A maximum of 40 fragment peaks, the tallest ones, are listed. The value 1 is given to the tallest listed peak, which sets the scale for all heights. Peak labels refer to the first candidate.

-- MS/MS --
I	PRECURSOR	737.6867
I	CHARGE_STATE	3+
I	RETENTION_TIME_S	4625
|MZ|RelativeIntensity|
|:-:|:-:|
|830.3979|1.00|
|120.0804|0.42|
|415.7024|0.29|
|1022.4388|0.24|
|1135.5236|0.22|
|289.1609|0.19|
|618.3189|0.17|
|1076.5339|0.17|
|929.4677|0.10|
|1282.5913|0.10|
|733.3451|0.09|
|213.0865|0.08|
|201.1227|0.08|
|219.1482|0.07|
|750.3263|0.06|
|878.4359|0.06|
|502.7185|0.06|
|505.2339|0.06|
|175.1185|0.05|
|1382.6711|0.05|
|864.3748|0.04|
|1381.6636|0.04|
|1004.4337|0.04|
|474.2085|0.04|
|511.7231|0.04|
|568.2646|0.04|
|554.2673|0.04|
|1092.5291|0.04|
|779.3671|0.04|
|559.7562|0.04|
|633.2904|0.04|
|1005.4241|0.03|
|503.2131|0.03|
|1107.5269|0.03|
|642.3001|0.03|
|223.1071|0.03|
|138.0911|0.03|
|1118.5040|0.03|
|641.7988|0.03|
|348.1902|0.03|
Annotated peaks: none made
Top candidate: no reliable match
Precursor neutral mass: 2210.038 Da

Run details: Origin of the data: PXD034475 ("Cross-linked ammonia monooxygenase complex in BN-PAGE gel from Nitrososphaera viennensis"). This sample is of Nitrososphaera viennensis EN76 origin. Conditions of this sample: strain: EN76; material: membrane protein complex (ammonia monooxygenase band); treatment: DSSO cross-linking; medium: freshwater medium with ammonium chloride and pyruvate, continuous culture; extract: DDM membrane extract, BN-PAGE band 7. Protease used: trypsin. Spectra from Q Exactive HF, fragmentation method HCD.